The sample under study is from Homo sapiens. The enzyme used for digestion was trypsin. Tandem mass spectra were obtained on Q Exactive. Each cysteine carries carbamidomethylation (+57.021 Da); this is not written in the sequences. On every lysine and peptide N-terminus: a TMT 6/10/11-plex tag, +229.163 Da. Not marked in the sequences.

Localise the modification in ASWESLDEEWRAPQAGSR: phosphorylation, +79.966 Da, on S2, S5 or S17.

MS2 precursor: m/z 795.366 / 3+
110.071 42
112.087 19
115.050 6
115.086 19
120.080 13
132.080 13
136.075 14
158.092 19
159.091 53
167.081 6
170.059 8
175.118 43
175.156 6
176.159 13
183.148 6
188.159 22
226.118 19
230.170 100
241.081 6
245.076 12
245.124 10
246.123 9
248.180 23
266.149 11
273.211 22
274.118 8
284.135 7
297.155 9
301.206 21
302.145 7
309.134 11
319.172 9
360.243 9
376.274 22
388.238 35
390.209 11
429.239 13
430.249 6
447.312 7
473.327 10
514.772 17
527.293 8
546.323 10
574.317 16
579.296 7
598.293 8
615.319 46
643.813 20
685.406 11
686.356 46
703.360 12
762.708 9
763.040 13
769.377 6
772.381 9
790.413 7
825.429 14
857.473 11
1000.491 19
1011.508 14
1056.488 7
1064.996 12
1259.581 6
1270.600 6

The modification is on S5: ASWES(ph)LDEEWRAPQAGSR. On the basis of b(2) at 388.238, b(3) at 574.317 and b(4) at 703.360, the site that fits is S5, not S2. Modification at S5 explains y(6) at 615.319, y(11)^2 at 643.813 and y(7) at 686.356; modification at S17 does not.

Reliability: 99%
Assignments:
112.09 imm(R-17)
158.09 y(1)-17
159.09 imm(W)
175.12 y(1)
226.12 internal-PQ
230.17 cleaved tag
245.08 internal-DE
245.12 y(2)-17
246.12 internal-SW-28
273.21 a(1)
274.12 internal-SW
297.16 internal-APQ
301.21 b(1)
302.15 y(3)-17
319.17 y(3)
360.24 a(2)
388.24 b(2)
390.21 y(4)
514.77 y(9)^2
546.32 a(3)
574.32 b(3)
579.30 y(10)^2
598.29 y(6)-17
615.32 y(6)
643.81 y(11)^2
686.36 y(7)
703.36 b(4)
762.71 precursor-98^3
763.04 precursor-98^3 iso1
772.38 b(5)-98
825.43 y(8)-17
1000.49 b(7)-98
1011.51 y(9)-17